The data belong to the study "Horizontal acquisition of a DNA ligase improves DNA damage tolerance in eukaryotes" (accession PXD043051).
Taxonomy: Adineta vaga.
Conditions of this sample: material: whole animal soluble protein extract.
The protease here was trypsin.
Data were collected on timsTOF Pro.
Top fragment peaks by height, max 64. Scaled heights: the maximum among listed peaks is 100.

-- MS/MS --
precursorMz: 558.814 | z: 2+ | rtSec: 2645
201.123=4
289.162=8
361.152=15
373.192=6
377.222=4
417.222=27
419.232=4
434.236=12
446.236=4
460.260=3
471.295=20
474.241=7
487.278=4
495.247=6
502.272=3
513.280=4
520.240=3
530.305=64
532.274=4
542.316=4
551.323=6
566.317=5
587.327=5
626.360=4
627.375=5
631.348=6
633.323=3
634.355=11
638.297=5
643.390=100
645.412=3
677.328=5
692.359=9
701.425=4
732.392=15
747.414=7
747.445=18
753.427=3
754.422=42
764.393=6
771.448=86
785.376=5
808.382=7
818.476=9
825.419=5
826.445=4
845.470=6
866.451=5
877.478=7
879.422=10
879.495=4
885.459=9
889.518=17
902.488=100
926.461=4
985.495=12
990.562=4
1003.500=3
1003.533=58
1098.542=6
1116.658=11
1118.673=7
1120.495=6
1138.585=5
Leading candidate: ITMQLLQNR
Match confidence: 99%
Calculated mass: 1115.6121 Da | Explained intensity: 63% | Cleavages seen: 7 of 8 | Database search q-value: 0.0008 | Observed mass: 1115.613 Da
Fragment ions: [(289.16, "y2+"), (361.15, "TMQ internal"), (373.19, "MQL internal"), (417.22, "y3+"), (474.24, "b4+"), (502.27, "y8++"), (513.28, "y4-NH3+"), (530.31, "y4+"), (587.33, "b5+"), (626.36, "y5-NH3+"), (643.39, "y5+"), (754.42, "y6-NH3+"), (771.45, "y6+"), (885.46, "y7-NH3+"), (902.49, "y7+"), (1003.53, "y8+")]